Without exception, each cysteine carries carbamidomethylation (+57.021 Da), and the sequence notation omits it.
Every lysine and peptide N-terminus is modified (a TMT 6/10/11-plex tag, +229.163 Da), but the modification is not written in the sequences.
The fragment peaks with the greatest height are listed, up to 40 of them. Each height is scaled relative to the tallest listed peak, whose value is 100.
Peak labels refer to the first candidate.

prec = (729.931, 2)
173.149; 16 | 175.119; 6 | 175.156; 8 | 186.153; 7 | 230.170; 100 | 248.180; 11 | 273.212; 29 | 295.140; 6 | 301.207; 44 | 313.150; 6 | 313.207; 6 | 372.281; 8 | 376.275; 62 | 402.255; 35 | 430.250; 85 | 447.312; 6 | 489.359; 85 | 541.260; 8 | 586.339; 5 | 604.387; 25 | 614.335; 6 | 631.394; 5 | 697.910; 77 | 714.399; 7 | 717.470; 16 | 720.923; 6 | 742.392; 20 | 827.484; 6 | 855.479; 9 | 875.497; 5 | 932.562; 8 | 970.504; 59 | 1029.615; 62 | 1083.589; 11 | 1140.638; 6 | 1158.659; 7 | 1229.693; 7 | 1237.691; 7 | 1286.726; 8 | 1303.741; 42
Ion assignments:
whole tag: 230.170
a1+: 273.212
PSQ-H2O internal: 295.140
b1+: 301.207
PSQ internal: 313.150
y1+: 376.275
a2+: 402.255
b2+: 430.250
y2+: 489.359
PSQLD internal: 541.260
a4+: 586.339
y3+: 604.387
b4+: 614.335
a5+: 714.399
y4+: 717.470
parent-H2O++: 720.923
b5+: 742.392
a6+: 827.484
b6+: 855.479
y6+: 932.562
b7+: 970.504
y7+: 1029.615
b8+: 1083.589
y8-H2O+: 1140.638
y8+: 1158.659
Candidate: AEPSQLDIK 0.99
Mods: only the fixed ones; Monoisotopic mass: 1457.8495 Da; Backbone bonds with an ion: 8 of 8; Protein match: Microtubule-associated protein 2 (Map2, P20357); Taxon: Mus musculus

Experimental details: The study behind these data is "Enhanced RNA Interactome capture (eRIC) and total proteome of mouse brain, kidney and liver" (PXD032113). This one is from Mus musculus. Cleavage enzyme: trypsin. Instrument: Orbitrap Fusion Lumos.